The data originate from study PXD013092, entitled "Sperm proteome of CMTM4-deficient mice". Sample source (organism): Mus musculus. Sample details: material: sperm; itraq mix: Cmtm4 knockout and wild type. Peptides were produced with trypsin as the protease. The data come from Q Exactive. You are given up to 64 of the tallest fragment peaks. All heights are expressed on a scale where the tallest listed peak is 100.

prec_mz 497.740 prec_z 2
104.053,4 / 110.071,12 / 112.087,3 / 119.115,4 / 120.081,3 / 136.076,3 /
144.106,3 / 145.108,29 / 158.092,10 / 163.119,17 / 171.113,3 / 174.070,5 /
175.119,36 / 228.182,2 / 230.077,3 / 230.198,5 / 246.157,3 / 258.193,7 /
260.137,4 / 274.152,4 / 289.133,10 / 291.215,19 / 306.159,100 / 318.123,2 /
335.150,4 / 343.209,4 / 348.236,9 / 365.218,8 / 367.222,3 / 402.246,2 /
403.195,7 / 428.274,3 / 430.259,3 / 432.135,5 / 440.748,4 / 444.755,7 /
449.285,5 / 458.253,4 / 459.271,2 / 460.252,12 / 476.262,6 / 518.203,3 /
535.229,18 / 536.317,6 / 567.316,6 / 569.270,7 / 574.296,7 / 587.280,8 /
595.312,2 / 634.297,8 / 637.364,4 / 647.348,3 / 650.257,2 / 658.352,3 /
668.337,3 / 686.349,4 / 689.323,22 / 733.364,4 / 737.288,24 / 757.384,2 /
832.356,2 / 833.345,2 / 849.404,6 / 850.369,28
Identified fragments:
306.159	y2
175.119	y1
145.108	intact tag
737.288	y6
689.323	b5
535.229	y4
460.252	b3
158.092	y1-NH3
289.133	y2-NH3
574.296	b4
258.193	b1
230.198	a1
432.135	internal-SDND
104.053	M immonium
518.203	y4-NH3
112.087	R-NH3 immonium
230.077	internal-DN
650.257	y5
Match: [iTRAQ4plex]-ISDNDMR
Estimated confidence: 0.99
Mods: an iTRAQ 4-plex tag on the N-terminus
Calculated monoisotopic mass: 993.4671 Da
Backbone bonds with an ion: 6 of 6
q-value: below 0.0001
Organism: Mus musculus
Neutral mass: 993.465 Da
Stretches of unproven order: none